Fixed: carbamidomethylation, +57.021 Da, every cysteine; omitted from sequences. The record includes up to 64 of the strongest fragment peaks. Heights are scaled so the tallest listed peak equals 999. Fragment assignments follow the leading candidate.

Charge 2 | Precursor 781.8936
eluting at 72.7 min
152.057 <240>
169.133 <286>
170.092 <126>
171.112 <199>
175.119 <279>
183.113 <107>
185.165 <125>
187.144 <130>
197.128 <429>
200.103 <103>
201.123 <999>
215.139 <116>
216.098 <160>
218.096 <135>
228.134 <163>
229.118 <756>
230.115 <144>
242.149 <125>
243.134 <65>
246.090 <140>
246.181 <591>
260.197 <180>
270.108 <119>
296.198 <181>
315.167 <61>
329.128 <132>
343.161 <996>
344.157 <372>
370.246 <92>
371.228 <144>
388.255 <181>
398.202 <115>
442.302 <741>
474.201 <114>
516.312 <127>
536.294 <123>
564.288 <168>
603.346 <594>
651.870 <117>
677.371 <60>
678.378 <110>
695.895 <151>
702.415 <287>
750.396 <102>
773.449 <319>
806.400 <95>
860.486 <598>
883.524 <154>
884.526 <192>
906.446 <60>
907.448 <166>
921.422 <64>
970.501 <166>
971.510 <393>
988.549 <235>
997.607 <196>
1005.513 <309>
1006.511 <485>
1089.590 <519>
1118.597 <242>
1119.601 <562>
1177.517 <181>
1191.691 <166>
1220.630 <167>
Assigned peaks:
260.197 y2 +IK
388.255 y3 +Q
516.312 y4 +Q
603.346 y5 +S
702.415 y6 +V
773.449 y7 +A
860.486 y8 +S
988.549 y9 +Q
1089.590 y10 +T
1220.630 y11 +M
229.118 b2 +DL
343.161 b3 +N
474.201 b4 +M
370.246 y3-H2O
371.228 y3-NH3
971.510 y9-NH3
536.294 y10-H2O^2
201.123 a2
315.167 a3
216.098 internal QS
218.096 internal NM-CO
228.134 internal LN
230.115 internal TQ
246.090 internal NM
344.157 internal SQQ
Best candidate: DLNMTQSAVSQQIK [99%]
Calculated mass: 1561.7770 Da | Mass error: -2.8 ppm | Bond coverage: 11 of 13 | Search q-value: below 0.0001 | Organism: Ruegeria pomeroyi | Residues whose order the peaks leave open: D1-L2, I13-K14
Probably mixed in: AVAQGHLDGGVLPVVK [z=2] - b2 171.112, b3 242.149, y2 246.181, y4 442.302, b6 564.288, b7 677.371, y9 883.524, b10 906.446, b11 1005.513, b12 1118.597

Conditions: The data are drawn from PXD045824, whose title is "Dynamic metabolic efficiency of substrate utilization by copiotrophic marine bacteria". Species in the dataset: Alteromonas macleodii and Ruegeria pomeroyi DSS-3. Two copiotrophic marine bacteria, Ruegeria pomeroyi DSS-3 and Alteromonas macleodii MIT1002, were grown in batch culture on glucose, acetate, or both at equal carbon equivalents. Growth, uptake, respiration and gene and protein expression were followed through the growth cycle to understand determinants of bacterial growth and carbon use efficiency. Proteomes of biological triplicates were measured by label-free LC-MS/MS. Recorded for this sample: strain: DSS-3; material: cells; medium: glucose + acetate. The proteins had been digested by trypsin. Mass spectrometer used: Orbitrap Fusion.